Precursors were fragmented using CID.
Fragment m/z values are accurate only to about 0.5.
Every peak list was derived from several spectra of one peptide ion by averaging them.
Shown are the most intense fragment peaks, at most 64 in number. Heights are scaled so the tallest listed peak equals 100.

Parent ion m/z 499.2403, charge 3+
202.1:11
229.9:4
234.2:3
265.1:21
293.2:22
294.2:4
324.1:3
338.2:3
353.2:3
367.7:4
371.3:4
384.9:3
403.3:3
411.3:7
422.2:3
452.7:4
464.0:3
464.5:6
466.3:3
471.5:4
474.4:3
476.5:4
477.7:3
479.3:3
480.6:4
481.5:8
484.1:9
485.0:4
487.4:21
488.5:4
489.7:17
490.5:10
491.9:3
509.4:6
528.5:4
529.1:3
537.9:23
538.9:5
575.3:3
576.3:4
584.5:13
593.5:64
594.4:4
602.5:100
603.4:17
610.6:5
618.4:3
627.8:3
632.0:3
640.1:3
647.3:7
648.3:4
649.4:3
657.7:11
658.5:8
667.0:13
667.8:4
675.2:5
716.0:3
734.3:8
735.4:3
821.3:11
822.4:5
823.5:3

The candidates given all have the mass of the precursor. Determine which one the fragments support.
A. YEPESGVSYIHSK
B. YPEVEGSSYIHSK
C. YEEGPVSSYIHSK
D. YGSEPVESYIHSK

Candidate C, YEEGPVSSYIHSK. Ion matches (b and y): 13 for A, 14 for B, 19 for C and 12 for D.

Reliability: 99%
Ions assigned:
602.5 → y11++
593.5 → y11-H2O++
537.9 → y10++
265.1 → a2
667.0 → y12++
821.3 → y7
484.1 → y4
734.3 → y6
647.3 → y5
822.4 → y7 iso1
367.7 → y6++
485.0 → y4 iso1
735.4 → y6 iso1